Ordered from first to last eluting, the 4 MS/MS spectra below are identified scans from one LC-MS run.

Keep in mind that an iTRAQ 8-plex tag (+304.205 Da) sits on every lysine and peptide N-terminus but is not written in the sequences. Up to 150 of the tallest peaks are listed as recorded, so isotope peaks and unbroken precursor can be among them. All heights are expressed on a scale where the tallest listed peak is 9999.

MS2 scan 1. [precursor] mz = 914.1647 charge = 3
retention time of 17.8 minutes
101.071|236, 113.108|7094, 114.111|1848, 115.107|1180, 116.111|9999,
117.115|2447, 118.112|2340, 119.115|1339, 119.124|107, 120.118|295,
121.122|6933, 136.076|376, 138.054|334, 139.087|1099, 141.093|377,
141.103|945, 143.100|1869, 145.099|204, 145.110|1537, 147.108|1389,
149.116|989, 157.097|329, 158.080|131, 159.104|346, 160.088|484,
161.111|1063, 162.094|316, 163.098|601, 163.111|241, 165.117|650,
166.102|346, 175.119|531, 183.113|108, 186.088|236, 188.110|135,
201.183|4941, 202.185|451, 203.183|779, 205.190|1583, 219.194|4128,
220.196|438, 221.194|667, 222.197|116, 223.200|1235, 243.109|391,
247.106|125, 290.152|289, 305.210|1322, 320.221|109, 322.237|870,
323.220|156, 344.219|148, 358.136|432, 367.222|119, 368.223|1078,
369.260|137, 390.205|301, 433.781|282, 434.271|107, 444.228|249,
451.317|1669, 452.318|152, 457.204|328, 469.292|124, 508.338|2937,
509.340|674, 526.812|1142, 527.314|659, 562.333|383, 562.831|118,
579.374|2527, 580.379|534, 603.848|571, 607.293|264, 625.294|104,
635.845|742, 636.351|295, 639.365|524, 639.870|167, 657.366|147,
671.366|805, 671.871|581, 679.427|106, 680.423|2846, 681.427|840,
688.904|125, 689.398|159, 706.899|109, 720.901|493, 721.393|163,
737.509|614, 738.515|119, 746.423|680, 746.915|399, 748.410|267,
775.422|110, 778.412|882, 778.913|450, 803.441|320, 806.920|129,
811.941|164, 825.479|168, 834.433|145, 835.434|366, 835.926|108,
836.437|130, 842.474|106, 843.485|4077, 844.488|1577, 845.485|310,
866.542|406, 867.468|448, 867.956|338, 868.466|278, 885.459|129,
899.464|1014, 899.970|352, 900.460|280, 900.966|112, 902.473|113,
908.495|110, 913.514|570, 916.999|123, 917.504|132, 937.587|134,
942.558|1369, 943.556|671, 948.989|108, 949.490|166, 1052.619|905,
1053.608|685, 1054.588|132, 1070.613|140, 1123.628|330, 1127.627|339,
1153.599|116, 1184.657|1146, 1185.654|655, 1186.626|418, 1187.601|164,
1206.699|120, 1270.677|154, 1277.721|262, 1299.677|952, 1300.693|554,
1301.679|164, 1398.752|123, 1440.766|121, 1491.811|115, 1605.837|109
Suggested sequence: KEADAM(ox)AVDGGQVYTAGK with an M+1 precursor
Reliability: 0.99
Lower-ranked matches: none
Fragment annotation:
116.111	reporter
113.108	reporter
121.122	reporter
843.485	y5
508.338	y2
680.423	y4
579.374	y3
117.115	reporter
118.112	reporter
114.111	reporter
451.317	y1
844.488	y5 M+1
942.558	y6
119.115	reporter
305.210	intact tag
115.107	reporter
1184.657	y9
526.812	b4^2+
899.464	b12^2+
1299.677	y10
1052.619	b4
778.412	b9^2+
681.427	y4 M+1
671.366	b7^2+
635.845	b6^2+
509.340	y2 M+1
943.556	y6 M+1
527.314	b4^2+ M+1
1185.654	y9 M+1
737.509	b1
671.871	b7^2+ M+1
580.379	y3 M+1
720.901	b8^2+
778.913	b9^2+ M+1
358.136	internal-DGGQ
866.542	b2
243.109	internal-GGQ
562.333	b5^2+
136.076	imm(Y)
835.434	b11^2+
899.970	b12^2+ M+1
1127.627	y8
845.485	y5 M+2
636.351	b6^2+ M+1
120.118	reporter
433.781	b2^2+
1277.721	b7-CH4SO
186.088	internal-GQ
101.071	imm(Q)
825.479	y5-H2O
949.490	b13^2+ M+1
1270.677	b6
452.318	y1 M+1
1070.613	y7
369.260	b1^2+
937.587	b3
806.920	b10^2+
469.292	b3^2+
1398.752	y11
738.515	b1 M+1
562.831	b5^2+ M+1
948.989	b13^2+

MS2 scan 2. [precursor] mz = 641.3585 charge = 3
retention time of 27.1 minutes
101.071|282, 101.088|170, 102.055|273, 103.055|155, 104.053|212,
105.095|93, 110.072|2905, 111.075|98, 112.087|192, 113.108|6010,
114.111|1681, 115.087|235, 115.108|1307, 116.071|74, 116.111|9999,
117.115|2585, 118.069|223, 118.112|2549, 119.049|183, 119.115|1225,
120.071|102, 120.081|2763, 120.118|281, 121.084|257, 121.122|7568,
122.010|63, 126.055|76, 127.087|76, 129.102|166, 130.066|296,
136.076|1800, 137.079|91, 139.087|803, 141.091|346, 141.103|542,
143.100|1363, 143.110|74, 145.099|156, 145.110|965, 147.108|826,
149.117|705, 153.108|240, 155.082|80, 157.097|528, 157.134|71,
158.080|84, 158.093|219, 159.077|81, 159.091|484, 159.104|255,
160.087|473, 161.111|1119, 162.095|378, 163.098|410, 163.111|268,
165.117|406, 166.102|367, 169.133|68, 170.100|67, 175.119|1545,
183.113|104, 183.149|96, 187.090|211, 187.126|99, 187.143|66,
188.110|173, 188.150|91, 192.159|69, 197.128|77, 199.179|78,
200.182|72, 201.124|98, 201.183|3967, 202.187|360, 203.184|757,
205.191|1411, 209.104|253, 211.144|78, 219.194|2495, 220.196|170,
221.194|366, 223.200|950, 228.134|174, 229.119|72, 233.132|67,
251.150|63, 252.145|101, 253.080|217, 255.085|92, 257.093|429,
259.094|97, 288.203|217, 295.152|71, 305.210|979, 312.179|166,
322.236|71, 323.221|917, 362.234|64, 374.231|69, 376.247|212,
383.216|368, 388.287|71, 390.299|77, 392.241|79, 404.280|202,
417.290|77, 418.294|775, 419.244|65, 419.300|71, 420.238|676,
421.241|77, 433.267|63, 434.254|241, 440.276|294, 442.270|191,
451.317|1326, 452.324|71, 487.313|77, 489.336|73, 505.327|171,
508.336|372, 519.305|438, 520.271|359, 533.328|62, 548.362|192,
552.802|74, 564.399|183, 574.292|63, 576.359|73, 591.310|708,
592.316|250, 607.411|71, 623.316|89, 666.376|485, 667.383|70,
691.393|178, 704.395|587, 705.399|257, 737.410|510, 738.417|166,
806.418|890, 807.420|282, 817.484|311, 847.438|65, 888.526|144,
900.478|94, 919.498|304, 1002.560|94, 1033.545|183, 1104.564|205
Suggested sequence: LSADDLNALIAHAHR with an M+1 precursor
Reliability: 0.99
Lower-ranked matches: none
Fragment annotation:
116.111	reporter
121.122	reporter
113.108	reporter
110.072	imm(H)
117.115	reporter
118.112	reporter
114.111	reporter
175.119	y1
115.108	reporter
119.115	reporter
305.210	intact tag
806.418	b5
418.294	b1
591.310	y5
704.395	y6
383.216	y3
520.271	y4
817.484	y7
919.498	b6
807.420	b5 M+1
120.118	reporter
705.399	y6 M+1
592.316	y5 M+1
158.093	y1-NH3
1104.564	b8
112.087	imm(R-NH3)
548.362	a3
1033.545	b7
691.393	b4
505.327	b2
312.179	y2
888.526	y8
111.075	imm(H) M+1
1002.560	y9
487.313	b2-H2O
390.299	a1
576.359	b3
295.152	y2-NH3
419.300	b1 M+1
574.292	y5-NH3

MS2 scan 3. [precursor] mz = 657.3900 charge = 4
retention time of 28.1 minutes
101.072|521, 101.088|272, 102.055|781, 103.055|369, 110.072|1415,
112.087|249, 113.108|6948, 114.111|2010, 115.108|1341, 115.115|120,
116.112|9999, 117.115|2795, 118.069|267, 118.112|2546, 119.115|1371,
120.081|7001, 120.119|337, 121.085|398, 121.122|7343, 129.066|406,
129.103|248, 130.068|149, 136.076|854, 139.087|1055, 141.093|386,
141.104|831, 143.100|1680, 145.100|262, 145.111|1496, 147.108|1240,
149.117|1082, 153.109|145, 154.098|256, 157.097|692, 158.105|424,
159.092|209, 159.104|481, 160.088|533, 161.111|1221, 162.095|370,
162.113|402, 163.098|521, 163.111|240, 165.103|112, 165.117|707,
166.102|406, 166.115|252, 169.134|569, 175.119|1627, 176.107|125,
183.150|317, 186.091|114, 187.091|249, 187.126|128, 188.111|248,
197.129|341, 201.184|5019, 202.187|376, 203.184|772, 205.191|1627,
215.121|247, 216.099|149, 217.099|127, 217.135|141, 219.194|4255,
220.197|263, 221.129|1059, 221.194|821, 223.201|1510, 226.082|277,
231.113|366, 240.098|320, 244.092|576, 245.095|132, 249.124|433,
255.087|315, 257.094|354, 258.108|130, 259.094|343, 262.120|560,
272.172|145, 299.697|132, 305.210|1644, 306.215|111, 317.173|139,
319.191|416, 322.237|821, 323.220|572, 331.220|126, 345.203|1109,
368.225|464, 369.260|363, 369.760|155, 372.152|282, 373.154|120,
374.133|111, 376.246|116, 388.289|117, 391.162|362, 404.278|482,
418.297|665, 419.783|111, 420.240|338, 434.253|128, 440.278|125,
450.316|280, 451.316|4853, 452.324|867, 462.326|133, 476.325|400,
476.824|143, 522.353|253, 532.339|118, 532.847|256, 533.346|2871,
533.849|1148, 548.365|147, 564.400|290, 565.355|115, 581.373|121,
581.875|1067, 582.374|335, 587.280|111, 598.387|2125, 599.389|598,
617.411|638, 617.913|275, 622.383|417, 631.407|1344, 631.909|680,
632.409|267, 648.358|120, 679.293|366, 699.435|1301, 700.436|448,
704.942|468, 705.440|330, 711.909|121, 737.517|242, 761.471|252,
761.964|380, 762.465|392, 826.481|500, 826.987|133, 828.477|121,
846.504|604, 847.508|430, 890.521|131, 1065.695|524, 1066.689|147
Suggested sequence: KTLNPVFNEQFTFK with an M+1 precursor
Reliability: 0.98
Lower-ranked matches: none
Fragment annotation:
116.112	reporter
121.122	reporter
113.108	reporter
451.316	y1
533.346	b4^2+
117.115	reporter
118.112	reporter
598.387	y2
114.111	reporter
305.210	intact tag
119.115	reporter
631.407	b6^2+
115.108	reporter
699.435	y3
533.849	b4^2+ M+1
581.875	b5^2+
452.324	y1 M+1
102.055	imm(E)
631.909	b6^2+ M+1
846.504	y4
599.389	y2 M+1
1065.695	b4
101.072	imm(Q)
826.481	b9^2+
704.942	b7^2+
700.436	y3 M+1
847.508	y4 M+1
476.325	b3^2+
762.465	b8^2+ M+1
761.964	b8^2+
369.260	b1^2+
391.162	internal-FNE
120.119	reporter
582.374	b5^2+ M+1
705.440	b7^2+ M+1
372.152	internal-NEQ
632.409	b6^2+ M+2
737.517	b1
369.760	b1^2+ M+1
476.824	b3^2+ M+1
826.987	b9^2+ M+1
299.697	y2^2+
890.521	b10^2+
373.154	internal-FNE-H2O
115.115	reporter
587.280	internal-PVFNE
306.215	intact tag M+1
419.783	b2^2+

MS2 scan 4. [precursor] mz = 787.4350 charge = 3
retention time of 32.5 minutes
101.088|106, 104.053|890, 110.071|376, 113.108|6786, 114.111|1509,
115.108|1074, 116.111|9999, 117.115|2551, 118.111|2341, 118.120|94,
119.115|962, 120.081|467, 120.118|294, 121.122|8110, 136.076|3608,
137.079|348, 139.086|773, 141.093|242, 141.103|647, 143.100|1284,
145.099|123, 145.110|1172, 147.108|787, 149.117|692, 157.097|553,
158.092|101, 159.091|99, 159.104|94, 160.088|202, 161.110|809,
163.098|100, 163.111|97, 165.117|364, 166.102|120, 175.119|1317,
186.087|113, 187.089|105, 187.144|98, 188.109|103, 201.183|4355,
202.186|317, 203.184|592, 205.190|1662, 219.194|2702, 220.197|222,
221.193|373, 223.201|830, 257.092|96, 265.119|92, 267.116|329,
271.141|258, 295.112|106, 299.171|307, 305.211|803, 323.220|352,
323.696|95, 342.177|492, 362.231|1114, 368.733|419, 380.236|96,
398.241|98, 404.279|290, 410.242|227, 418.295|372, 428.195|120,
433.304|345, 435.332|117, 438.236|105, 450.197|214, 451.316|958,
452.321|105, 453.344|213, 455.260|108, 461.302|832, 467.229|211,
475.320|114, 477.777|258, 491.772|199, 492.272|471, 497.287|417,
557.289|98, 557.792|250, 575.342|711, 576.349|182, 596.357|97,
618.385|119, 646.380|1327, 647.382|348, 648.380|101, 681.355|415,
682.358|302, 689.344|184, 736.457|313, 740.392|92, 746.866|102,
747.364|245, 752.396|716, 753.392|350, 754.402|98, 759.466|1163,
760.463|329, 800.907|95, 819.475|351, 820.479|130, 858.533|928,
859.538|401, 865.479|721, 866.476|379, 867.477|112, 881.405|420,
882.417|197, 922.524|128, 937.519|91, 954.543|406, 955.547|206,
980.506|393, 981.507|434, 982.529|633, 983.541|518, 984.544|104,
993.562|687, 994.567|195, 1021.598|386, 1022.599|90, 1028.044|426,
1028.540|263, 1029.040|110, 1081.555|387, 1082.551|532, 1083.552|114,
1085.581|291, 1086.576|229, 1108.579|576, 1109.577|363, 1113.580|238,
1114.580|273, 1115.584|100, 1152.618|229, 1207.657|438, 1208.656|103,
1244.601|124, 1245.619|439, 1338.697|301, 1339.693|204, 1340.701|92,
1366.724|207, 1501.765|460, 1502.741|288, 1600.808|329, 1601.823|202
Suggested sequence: GVNAIVYMVDAADREK with an M+1 precursor
Reliability: 0.99
Lower-ranked matches: none
Fragment annotation:
116.111	reporter
121.122	reporter
113.108	reporter
136.076	imm(Y)
117.115	reporter
118.111	reporter
114.111	reporter
646.380	b4
759.466	b5
362.231	b1
115.108	reporter
119.115	reporter
451.316	y1
858.533	b6
104.053	imm(M)
461.302	b2
305.211	intact tag
575.342	b3
993.562	y6
1108.579	y7
1501.765	y10
1207.657	y8
368.733	y3^2+
497.287	y6^2+
859.538	b6 M+1
1021.598	b7
1109.577	y7 M+1
137.079	imm(Y) M+1
647.382	b4 M+1
433.304	a2
760.463	b5 M+1
1600.808	y11
736.457	y3
299.171	internal-NAI
1338.697	y9
120.118	reporter
1152.618	b8
1366.724	b10
1339.693	y9 M+1
1601.823	y11 M+1
994.567	y6 M+1
576.349	b3 M+1
922.524	y5
618.385	a4
452.321	y1 M+1
1208.656	y8 M+1
648.380	b4 M+2
398.241	internal-VNAI
800.907	y11^2+
118.120	reporter
1340.701	y9 M+2
1022.599	b7 M+1

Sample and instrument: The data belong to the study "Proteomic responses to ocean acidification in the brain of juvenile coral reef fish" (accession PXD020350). The sample originates from Acanthochromis polyacanthus. The study examines how elevated CO2 (short-term, long-term developmental and inter-generational exposure) affects the brain proteome of 5-week-old juvenile spiny damselfish whose parents were either behaviourally sensitive or tolerant to elevated CO2. Pools of three brains per treatment and parental phenotype were labelled with iTRAQ 8-plex, giving two experiments (two family lines) each mixing four CO2 treatments for two parental phenotypes. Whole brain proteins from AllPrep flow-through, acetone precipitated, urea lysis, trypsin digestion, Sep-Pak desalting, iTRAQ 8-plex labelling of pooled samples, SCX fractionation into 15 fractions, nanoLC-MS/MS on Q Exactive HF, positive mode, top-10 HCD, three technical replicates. Recorded for this sample: material: whole brain; time: juvenile, 5 weeks old; extract: protein, tryptic peptides, SCX fractionated; mixed channels: control and elevated CO2 (short-term, long-term, inter-generational) for sensitive and tolerant parental phenotypes. Enzymatic digestion was performed using trypsin. Analysis was carried out on Q Exactive HF.